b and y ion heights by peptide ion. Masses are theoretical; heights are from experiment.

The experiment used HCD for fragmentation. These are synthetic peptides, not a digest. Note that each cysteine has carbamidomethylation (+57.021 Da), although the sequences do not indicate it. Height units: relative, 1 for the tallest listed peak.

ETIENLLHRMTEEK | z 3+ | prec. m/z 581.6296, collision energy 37
m=147.113 h=0.51 [y1] / m=203.103 h=0.30 [y3++] / m=231.098 h=0.22 [b2] / m=276.155 h=0.38 [y2] / m=344.182 h=0.03 [b3] / m=397.197 h=0.07 [y6++] / m=405.198 h=0.09 [y3] / m=465.727 h=0.30 [y7++] / m=506.246 h=0.16 [y4] / m=522.269 h=0.32 [y8++] /
m=578.811 h=0.24 [y9++] / m=635.832 h=0.60 [y10++] / m=637.286 h=0.12 [y5] / m=669.845 h=0.04 [b11++] / m=700.351 h=1.00 [b6] / m=756.896 h=0.41 [y12++] / m=793.387 h=0.30 [y6] / m=807.419 h=0.10 [y13++] / m=930.446 h=0.72 [y7] / m=1043.530 h=0.39 [y8] /
m=1156.614 h=0.09 [y9] / m=1237.636 h=0.07 [b10] / m=1270.657 h=0.09 [y10]

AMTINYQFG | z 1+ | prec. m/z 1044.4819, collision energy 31
m=203.085 h=0.36 [b2] / m=223.108 h=0.05 [y2] / m=304.133 h=1.00 [b3] / m=351.166 h=0.18 [y3] / m=417.217 h=0.19 [b4] / m=514.230 h=0.46 [y4] / m=531.260 h=0.16 [b5] / m=694.323 h=0.39 [b6]

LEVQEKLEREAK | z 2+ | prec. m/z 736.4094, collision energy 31
m=147.113 h=0.13 [y1] / m=218.150 h=0.15 [y2] / m=243.134 h=0.60 [b2] / m=342.202 h=0.07 [b3] / m=470.261 h=0.05 [b4] / m=503.294 h=0.16 [y4] / m=565.812 h=0.05 [y9++] / m=599.304 h=0.06 [b5] / m=615.346 h=1.00 [y10++] / m=627.838 h=0.07 [b10++] /
m=632.336 h=0.15 [y5] / m=663.357 h=0.20 [b11++] / m=679.867 h=0.07 [y11++] / m=745.420 h=0.34 [y6] / m=873.515 h=0.32 [y7] / m=969.525 h=0.05 [b8] / m=1002.558 h=0.38 [y8] / m=1130.616 h=0.22 [y9] / m=1229.685 h=0.21 [y10]

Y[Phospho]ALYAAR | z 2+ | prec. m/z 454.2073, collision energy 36
m=175.119 h=0.42 [y1] / m=246.156 h=0.16 [y2] / m=315.074 h=0.34 [b2] / m=317.193 h=0.56 [y3] / m=428.158 h=0.02 [b3] / m=480.257 h=1.00 [y4] / m=593.341 h=0.66 [y5] / m=664.378 h=0.24 [y6]

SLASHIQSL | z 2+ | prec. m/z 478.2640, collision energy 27
m=110.071 h=0.02 [imm H] / m=132.102 h=0.27 [y1] / m=201.123 h=0.70 [b2] / m=219.134 h=0.55 [y2] / m=272.160 h=0.06 [b3] / m=347.193 h=0.04 [y3] / m=369.201 h=0.06 [b7++] / m=412.717 h=0.03 [b8++] / m=434.748 h=0.02 [y8++] / m=460.277 h=0.03 [y4] /
m=496.251 h=0.13 [b5] / m=597.336 h=0.09 [y5] / m=609.336 h=0.21 [b6] / m=684.367 h=0.15 [y6] / m=737.394 h=0.46 [b7] / m=755.405 h=1.00 [y7] / m=824.426 h=0.14 [b8] / m=868.489 h=0.02 [y8]

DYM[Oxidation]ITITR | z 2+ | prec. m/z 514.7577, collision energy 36
m=175.119 h=0.24 [y1] / m=276.167 h=0.17 [y2] / m=279.098 h=0.17 [b2] / m=389.251 h=0.19 [y3] / m=426.133 h=0.27 [b3] / m=490.298 h=0.97 [y4] / m=603.382 h=1.00 [y5] / m=750.418 h=0.22 [y6]